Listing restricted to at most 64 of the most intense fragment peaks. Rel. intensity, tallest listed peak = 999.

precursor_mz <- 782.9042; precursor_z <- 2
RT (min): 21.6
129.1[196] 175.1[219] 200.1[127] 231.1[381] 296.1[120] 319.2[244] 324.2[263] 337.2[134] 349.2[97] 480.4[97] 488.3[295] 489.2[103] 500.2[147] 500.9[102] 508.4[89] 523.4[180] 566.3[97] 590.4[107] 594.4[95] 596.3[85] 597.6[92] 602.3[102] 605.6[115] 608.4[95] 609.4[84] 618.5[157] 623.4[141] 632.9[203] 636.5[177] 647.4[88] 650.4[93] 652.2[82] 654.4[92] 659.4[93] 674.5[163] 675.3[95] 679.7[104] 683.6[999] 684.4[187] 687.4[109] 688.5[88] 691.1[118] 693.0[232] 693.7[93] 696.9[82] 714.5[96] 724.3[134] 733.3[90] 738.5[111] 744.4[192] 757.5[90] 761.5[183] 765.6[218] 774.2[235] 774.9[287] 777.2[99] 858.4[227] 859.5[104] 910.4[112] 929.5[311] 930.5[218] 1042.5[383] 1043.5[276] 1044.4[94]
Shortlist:
1. AKHWLANGAQPTDR, 99%
Modified residues: none
Error: +2.1 ppm
Intensity explained: 45%
Bonds covered: 9 of 13
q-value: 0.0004
Protein match: 30S ribosomal protein S16 (rpsP, A0ABU5LND6)
Location: 59-72
Observed mass: 1563.794 Da
Order not shown by the fragments: A1-K2, A9-Q10, P11-D13
Peaks accounted for: 175.1: y1, 200.1: b2, 319.2: b3-H2O, 337.2: b3, 488.3: y4, 489.2: y4+i, 523.4: b4, 608.4: a5, 618.5: b5-H2O, 636.5: b5, 683.6: y12(2+), 687.4: y6, 744.4: y7, 774.2: prec-H2O(2+), 858.4: y8, 859.5: y8+i, 929.5: y9, 930.5: y9+i, 1042.5: y10, 1043.5: y10+i

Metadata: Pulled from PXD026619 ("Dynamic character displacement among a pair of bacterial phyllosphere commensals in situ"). The study's record names Rhizobium sp. Leaf68 and Sphingomonas sp. Leaf257. Cell pellets lysed in urea with sonication, reduced, alkylated, trypsin digested, C18 desalted; analysed by nanoUPLC on Orbitrap Fusion Tribrid, 3% ACN/0.1% FA resolubilization. Digestion protease: trypsin. The fragmentation method was HCD, and the measurements were made on Orbitrap Fusion. Fragments were measured at unit resolution, so match them within 0.5 m/z.